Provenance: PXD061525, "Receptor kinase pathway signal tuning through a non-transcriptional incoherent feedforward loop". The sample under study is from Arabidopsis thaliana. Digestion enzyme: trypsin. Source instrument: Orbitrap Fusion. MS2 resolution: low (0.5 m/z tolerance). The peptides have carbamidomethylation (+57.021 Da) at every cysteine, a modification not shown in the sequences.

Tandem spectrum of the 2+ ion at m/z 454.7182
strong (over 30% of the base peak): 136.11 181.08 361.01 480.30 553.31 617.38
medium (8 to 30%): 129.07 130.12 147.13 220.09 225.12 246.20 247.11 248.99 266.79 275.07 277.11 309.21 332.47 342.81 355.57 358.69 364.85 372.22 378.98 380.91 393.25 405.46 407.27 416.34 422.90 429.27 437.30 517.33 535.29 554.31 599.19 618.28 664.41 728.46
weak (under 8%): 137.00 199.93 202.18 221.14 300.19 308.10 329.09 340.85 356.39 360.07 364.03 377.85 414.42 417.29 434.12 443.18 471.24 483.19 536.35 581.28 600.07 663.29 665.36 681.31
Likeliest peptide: YQHSM[Oxidation]VK 98%
Modified residues: oxidation on M5
Formula: C39H61N11O12S
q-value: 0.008
Peaks accounted for:
y1+ +K: 147.13
y2+ +V: 246.20
y3+ +M[Oxidation]: 393.25
y4+ +S: 480.30
y5+ +H: 617.38
y5++: 309.21
b3+ +YQH: 429.27
b5+ +SM[Oxidation]: 663.29
y1-H2O+: 129.07
b2-NH3+: 275.07
y5+ 13C: 618.28